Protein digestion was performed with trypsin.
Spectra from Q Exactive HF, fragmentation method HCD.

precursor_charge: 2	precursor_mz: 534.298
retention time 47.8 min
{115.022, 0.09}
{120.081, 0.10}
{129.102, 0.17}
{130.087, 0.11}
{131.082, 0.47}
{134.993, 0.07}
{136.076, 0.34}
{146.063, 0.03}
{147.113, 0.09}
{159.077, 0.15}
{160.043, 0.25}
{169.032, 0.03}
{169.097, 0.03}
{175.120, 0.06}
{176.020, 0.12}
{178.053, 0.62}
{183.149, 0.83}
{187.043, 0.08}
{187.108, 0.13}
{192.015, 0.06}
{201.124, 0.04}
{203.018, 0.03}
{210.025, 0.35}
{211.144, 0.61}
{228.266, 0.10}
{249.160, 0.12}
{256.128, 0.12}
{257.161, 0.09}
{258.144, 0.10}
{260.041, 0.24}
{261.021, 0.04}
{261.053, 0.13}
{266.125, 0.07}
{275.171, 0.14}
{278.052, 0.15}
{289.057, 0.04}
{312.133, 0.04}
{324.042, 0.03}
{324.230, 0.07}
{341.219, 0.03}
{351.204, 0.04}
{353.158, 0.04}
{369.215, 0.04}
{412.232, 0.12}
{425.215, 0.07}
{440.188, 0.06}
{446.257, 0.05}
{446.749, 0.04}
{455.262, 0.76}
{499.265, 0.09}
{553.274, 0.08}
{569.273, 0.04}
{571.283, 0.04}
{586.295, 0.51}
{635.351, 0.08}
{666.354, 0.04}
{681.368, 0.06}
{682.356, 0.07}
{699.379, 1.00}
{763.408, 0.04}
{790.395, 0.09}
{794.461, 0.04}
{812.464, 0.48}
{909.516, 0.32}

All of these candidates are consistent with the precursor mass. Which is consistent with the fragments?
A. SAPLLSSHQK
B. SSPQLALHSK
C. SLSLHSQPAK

Best fit: A
Matched b and y ions by option: 12 for A, 1 for B and 2 for C.

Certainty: 99%
Marked peaks: 129.102 is y1-H2O, 130.087 is y1-NH3, 131.082 is a2, 147.113 is y1, 159.077 is b2, 169.097 is internal AP, 183.149 is internal PL-CO, 201.124 is internal LS, 211.144 is internal PL, 256.128 is b3, 257.161 is y2-H2O, 258.144 is y2-NH3, 266.125 is internal HQ, 275.171 is y2, 312.133 is internal SSH, 324.230 is internal PLL, 341.219 is a4, 351.204 is b4-H2O, 353.158 is internal SHQ, 369.215 is b4, 412.232 is y3, 425.215 is internal LSSH, 440.188 is internal SSHQ, 446.257 is y8-H2O++, 446.749 is y8-NH3++, 455.262 is y8++, 499.265 is y4, 569.273 is y5-NH3, 586.295 is y5, 635.351 is internal PLLSSH, 681.368 is y6-H2O, 682.356 is y6-NH3, 699.379 is y6, 812.464 is y7, 909.516 is y8